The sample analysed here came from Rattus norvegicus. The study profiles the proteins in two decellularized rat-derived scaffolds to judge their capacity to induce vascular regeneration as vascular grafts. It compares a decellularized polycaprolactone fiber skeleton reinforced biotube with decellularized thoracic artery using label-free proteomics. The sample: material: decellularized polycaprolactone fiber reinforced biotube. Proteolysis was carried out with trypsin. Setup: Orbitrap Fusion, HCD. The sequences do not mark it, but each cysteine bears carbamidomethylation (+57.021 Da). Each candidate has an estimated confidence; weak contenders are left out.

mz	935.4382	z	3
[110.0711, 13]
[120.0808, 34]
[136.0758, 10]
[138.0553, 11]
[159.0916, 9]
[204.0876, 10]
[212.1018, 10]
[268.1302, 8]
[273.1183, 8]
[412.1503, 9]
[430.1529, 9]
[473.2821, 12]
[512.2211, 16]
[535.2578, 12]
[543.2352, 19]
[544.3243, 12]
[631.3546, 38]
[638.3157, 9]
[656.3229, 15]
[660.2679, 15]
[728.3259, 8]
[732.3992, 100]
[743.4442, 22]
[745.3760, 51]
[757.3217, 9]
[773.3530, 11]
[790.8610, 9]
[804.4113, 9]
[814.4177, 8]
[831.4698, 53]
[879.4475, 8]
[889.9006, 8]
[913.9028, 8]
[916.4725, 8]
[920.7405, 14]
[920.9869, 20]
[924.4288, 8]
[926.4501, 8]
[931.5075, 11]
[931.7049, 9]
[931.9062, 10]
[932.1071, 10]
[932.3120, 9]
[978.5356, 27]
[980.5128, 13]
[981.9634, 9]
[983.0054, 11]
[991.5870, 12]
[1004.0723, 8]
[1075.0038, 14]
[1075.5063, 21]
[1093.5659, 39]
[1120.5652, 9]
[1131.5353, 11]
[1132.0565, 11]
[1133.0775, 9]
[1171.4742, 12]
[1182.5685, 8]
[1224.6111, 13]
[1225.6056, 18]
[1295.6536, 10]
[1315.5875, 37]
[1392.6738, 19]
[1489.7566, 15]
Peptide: GDGAELIWDKDDPPAMDFVTSAANLR
Match confidence: 90%
Mods: none | Monoisotopic mass: 2803.3123 Da | Measured neutral mass: 2803.293 Da | Order not shown by the fragments: G1-E5, D9-D12, A23-R26
Peak labels: 473.2821 is y4; 544.3243 is y5; 631.3546 is y6; 732.3992 is y7; 831.4698 is y8; 978.5356 is y9; 1093.5659 is y10; 1224.6111 is y11; 1295.6536 is y12; 1392.6738 is y13; 1489.7566 is y14; 745.3760 is y14 2+; 981.9634 is y18 2+; 1075.0038 is y19 2+; 1131.5353 is y20 2+; 430.1529 is b5; 543.2352 is b6; 656.3229 is b7; 1315.5875 is b12; 790.8610 is b15 2+; 913.9028 is b17 2+; 412.1503 is b5-H2O; 638.3157 is b7-H2O; 120.0808 is imm. F; 159.0916 is imm. W; 1075.5063 is y19 2+ 13C; 1225.6056 is y11 13C